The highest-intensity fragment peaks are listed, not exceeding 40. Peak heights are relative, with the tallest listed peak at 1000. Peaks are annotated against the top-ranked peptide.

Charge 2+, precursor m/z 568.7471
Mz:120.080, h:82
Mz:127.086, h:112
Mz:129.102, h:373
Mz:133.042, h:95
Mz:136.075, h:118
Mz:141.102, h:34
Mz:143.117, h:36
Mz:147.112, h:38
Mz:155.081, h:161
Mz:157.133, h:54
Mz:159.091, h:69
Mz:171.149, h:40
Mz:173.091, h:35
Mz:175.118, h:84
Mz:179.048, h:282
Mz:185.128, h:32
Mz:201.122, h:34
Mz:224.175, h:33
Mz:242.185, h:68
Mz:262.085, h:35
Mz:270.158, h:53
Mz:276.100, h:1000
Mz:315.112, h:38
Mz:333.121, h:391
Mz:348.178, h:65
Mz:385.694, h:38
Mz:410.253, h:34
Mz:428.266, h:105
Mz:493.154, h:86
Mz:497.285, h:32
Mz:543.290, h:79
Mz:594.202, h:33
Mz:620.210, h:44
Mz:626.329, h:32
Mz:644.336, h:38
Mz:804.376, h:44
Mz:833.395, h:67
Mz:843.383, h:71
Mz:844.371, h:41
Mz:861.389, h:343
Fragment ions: 276.100: y2; 333.121: y3; 861.389: b7; 179.048: y1; 155.081: GP internal; 127.086: GP-CO internal; 428.266: b3; 133.042: imm. C(cam); 493.154: y4; 543.290: b4; 843.383: b7-H2O; 159.091: imm. W; 242.185: b2; 833.395: a7; 804.376: b6; 844.371: b7-NH3; 644.336: b5; 315.112: y3-H2O; 262.085: TC(cam) internal; 410.253: b3-H2O; 594.202: y5; 224.175: b2-H2O; 626.329: b5-H2O
Interpretation: KLWDTC(cam)GPC(cam) (almost certain, 99%)
Modifications: carbamidomethylation on C6 and carbamidomethylation on C9
Mass error: +0.5 ppm
Matched intensity: 73%
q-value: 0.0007
Precursor neutral mass: 1135.480 Da
Residues whose order the peaks leave open: K1-L2

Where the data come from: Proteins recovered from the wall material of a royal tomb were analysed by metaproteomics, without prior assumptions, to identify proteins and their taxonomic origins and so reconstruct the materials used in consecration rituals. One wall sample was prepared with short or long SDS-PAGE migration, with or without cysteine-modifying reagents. Conditions of this sample: material: tomb wall material. Digestion of the proteins employed trypsin. Instrument: Orbitrap Exploris 480.